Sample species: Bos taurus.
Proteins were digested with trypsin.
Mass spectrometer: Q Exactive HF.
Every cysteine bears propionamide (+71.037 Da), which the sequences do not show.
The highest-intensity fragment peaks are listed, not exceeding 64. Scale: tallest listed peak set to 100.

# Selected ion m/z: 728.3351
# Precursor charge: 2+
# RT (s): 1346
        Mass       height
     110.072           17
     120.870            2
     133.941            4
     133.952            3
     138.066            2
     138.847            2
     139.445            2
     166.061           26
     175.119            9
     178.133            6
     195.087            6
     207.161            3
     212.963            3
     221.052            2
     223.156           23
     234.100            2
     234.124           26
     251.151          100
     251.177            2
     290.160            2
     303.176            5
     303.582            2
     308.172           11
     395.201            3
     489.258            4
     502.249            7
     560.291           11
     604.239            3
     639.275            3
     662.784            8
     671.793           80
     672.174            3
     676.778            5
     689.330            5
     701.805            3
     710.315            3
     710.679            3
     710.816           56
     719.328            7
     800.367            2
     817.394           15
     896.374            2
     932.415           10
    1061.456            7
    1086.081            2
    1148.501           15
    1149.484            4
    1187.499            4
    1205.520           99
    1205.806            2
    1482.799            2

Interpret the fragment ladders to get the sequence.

Precursor record: m/z 728.3351 | charge 2+ | neutral mass 1454.656 Da.

The y ladder begins at 19.018 (water plus a proton) and is read from the C-terminus:
y1 175.119: +156.101 = R
y2 303.176: +128.057 = Q
y3 489.258: +186.082 = W
y4 560.291: +71.033 = A
y5 689.330: +129.039 = E
y6 817.394: +128.064 = Q
y7 932.415: +115.021 = D
y8 1061.456: +129.041 = E
y9 1148.501: +87.045 = S
y10 1205.520: +57.019 = G
Going from the last y ion to the whole peptide (MH+): 250.14 = a gap that fits H + L/I (order open)

b ladder, starting at 1.007 for a proton, read from the N-terminus:
b2 251.151: +250.144 = a gap that fits H + L/I (order open)
b3 308.172: +57.021 = G
b4 395.201: +87.029 = S
b6 639.275: +244.074 = a gap that fits D + E, or M(+15.99) + P (order open)
b8 896.374: +257.099 = a gap that fits A + W, or E + Q (order open)

Reading, N- to C-terminus: [250.144 Da]GSEDQEAWQR (unresolved stretches are given as masses).

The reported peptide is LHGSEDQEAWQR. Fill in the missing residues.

250.144 = LH (calculated 250.143)
Calculated mass 1454.654 Da; observed 1454.656 Da.

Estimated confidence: secure, 99%
Peak labels:
  110.07 imm. H
  175.12 y1
  195.09 int HG
  223.16 a2
  251.15 b2
  290.16 b3-H2O
  303.18 y2
  308.17 b3
  395.20 b4
  489.26 y3
  560.29 y4
  639.28 b6
  662.78 y11-H2O^2
  671.79 y11^2
  689.33 y5
  719.33 prec-H2O^2
  800.37 y6-NH3
  817.39 y6
  896.37 b8
  932.42 y7
  1061.46 y8
  1148.50 y9
  1187.50 y10-H2O
  1205.52 y10